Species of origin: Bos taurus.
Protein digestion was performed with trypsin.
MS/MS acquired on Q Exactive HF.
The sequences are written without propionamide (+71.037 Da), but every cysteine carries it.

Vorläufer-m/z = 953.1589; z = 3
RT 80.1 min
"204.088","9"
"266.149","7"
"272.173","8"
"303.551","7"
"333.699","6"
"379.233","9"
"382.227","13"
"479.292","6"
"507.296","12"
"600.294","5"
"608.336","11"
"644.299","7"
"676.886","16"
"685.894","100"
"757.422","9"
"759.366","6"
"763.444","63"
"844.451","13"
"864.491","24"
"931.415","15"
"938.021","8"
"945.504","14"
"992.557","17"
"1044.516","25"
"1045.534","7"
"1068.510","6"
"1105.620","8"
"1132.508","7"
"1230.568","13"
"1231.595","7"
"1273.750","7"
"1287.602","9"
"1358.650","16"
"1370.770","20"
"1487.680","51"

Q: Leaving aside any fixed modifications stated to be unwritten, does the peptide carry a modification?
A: The answer is no.

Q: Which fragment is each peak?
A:
- 266.149: internal-PPA
- 272.173: y(2)
- 333.699: y(6)^2+
- 379.233: internal-PPAL
- 382.227: y(7)^2+
- 507.296: internal-PPALQ
- 608.336: internal-PPALQT
- 644.299: b(11)^2+
- 676.886: y(13)-H2O^2+
- 685.894: y(13)^2+
- 763.444: y(7)
- 864.491: y(8)
- 931.415: b(8)
- 992.557: y(9)
- 1044.516: b(9)
- 1105.620: y(10)
- 1230.568: b(10)
- 1273.750: y(12)
- 1287.602: b(11)
- 1358.650: b(12)
- 1370.770: y(13)
- 1487.680: b(13)

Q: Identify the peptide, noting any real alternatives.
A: TITEYAHDIWGAEPPALQTPPPSLPR
Estimated probability: 99%

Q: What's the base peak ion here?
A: The annotation at m/z 685.894 is y(13)^2+, which stands for the last 13 residues (PPALQTPPPSLPR), charge 2+.

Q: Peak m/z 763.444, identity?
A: The ion at m/z 763.444 is y(7), corresponding to the last 7 residues (PPPSLPR), charge 1+.

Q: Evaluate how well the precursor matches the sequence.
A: Computed m/z 953.1555, giving +3.6 ppm error.

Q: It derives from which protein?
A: Glycogen phosphorylase, brain form (PYGB, Q3B7M9), residues 817 to 842.